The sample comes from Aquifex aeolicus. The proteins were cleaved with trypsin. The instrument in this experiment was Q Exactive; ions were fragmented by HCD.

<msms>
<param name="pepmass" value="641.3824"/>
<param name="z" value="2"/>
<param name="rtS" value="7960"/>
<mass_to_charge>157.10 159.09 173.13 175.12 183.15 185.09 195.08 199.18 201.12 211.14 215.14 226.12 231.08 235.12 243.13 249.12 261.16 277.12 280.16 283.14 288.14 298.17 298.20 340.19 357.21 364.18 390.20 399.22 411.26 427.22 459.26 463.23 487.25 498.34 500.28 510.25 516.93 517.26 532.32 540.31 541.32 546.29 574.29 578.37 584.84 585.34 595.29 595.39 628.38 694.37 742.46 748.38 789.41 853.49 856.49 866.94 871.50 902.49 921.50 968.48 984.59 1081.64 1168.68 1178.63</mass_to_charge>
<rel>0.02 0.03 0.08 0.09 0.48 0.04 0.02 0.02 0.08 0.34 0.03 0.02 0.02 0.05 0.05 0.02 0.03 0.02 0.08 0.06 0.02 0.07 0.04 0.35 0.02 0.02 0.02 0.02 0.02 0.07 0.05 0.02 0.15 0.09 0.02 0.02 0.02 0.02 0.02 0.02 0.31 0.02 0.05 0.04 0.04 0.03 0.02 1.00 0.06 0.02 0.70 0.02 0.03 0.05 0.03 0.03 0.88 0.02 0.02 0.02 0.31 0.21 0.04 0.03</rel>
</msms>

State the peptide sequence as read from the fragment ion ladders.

In neutral form, the 2+ precursor at m/z 641.3824 has a mass of 1280.750 Da.

We read the y series from the C-terminus, starting from water plus a proton (19.018):
y1 175.12: +156.10 = R
y ion 498.34: +323.22 = a stretch that the mass alone does not identify
y ion 595.39: +97.05 = P
y ion 742.46: +147.07 = F
y ion 871.50: +129.04 = E
y ion 984.59: +113.09 = L/I
y ion 1081.64: +97.05 = P
y ion 1168.68: +87.04 = S
Delta mass, final y ion to intact peptide (MH+): 113.08 = L/I

b series, N-terminal residue first, counted from a proton (1.007):
b2 201.12: +200.11 = possibly L/I + S, or T + V
b4 411.26: +210.14 = possibly L/I + P
b5 540.31: +129.05 = E

Result: LSPLEFP<gap 323.22>R, incomplete where a mass is shown. Leu and Ile weigh the same, so both are written L.

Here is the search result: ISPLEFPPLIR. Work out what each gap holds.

- PLI: calculated 323.221, observed 323.22
The whole peptide comes to 1280.749 Da, against 1280.750 measured.

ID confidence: very high, 99%
Peak assignments: 157.10 internal-SP-CO; 173.13 a2; 175.12 y1; 183.15 internal-PL-CO; 185.09 internal-SP; 201.12 b2; 211.14 internal-PL; 215.14 internal-LE-CO; 243.13 internal-LE; 249.12 internal-EF-CO; 277.12 internal-EF; 280.16 b3-H2O; 298.20 y5^2+; 340.19 internal-PLE; 411.26 b4; 427.22 internal-SPLE; 487.25 internal-PLEF; 498.34 y4; 532.32 y9-H2O^2+; 540.31 b5; 541.32 y9^2+; 578.37 y5-NH3; 584.84 y10^2+; 595.39 y5; 742.46 y6; 853.49 y7-H2O; 871.50 y7; 984.59 y8; 1081.64 y9; 1168.68 y10
Probably co-isolated: FPHQIAFNALPHIDVFFEDGYTKEENK (5+, m/z 642.12): 261.16 y2; 390.20 y3; 510.25 b4; 694.37 b6; 748.38 y6